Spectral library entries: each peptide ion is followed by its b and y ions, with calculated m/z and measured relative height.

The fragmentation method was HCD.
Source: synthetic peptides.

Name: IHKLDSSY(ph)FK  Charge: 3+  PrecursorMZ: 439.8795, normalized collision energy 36
ion 294.181: 1.00 = y(2)
ion 711.275: 0.97 = y(5)
ion 537.211: 0.95 = y(3)
ion 147.113: 0.89 = y(1)
ion 939.386: 0.89 = y(7)
ion 624.243: 0.86 = y(4)
ion 826.302: 0.58 = y(6)
ion 251.150: 0.55 = b(2)
ion 602.774: 0.33 = y(9)++
ion 1067.481: 0.33 = y(8)
ion 379.245: 0.32 = b(3)
ion 534.244: 0.24 = y(8)++
ion 492.329: 0.08 = b(4)
ion 304.182: 0.06 = b(5)++

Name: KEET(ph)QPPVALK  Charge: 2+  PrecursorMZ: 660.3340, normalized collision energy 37
ion 624.408: 1.00 = y(6)
ion 147.113: 0.47 = y(1)
ion 260.197: 0.28 = y(2)
ion 331.234: 0.27 = y(3)
ion 696.260: 0.22 = b(5)
ion 527.355: 0.15 = y(5)
ion 387.187: 0.11 = b(3)
ion 258.145: 0.08 = b(2)
ion 793.313: 0.07 = b(6)
ion 397.160: 0.05 = b(6)++
ion 989.434: 0.05 = b(8)
ion 752.466: 0.04 = y(7)
ion 1060.471: 0.04 = b(9)
ion 430.302: 0.03 = y(4)

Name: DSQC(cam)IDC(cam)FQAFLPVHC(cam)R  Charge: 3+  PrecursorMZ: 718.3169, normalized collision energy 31
ion 668.330: 1.00 = y(5)
ion 928.482: 0.26 = y(7)
ion 999.519: 0.26 = y(8)
ion 781.414: 0.24 = y(6)
ion 334.668: 0.14 = y(5)++
ion 472.209: 0.14 = y(3)
ion 775.356: 0.11 = y(12)++
ion 1127.578: 0.11 = y(9)
ion 175.119: 0.10 = y(1)
ion 491.155: 0.08 = b(4)
ion 335.150: 0.07 = y(2)
ion 717.842: 0.07 = y(11)++
ion 831.898: 0.07 = y(13)++
ion 911.913: 0.07 = y(14)++
ion 203.066: 0.06 = b(2)
ion 331.125: 0.06 = b(3)
ion 571.277: 0.05 = y(4)
ion 391.211: 0.04 = y(6)++
ion 500.263: 0.04 = y(8)++
ion 1274.646: 0.04 = y(10)
ion 637.827: 0.03 = y(10)++
ion 236.608: 0.02 = y(3)++
ion 1434.677: 0.02 = y(11)
ion 1549.704: 0.02 = y(12)

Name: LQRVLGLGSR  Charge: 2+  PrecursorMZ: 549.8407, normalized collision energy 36
ion 701.430: 1.00 = y(7)
ion 175.119: 0.90 = y(1)
ion 602.362: 0.89 = y(6)
ion 489.278: 0.72 = y(5)
ion 837.531: 0.40 = b(8)
ion 242.150: 0.37 = b(2)
ion 398.251: 0.37 = b(3)
ion 780.509: 0.36 = b(7)
ion 667.425: 0.32 = b(6)
ion 429.269: 0.26 = y(8)++
ion 610.404: 0.21 = b(5)
ion 924.562: 0.20 = b(9)
ion 493.299: 0.18 = y(9)++
ion 319.172: 0.09 = y(3)
ion 262.151: 0.08 = y(2)
ion 432.257: 0.07 = y(4)
ion 497.319: 0.06 = b(4)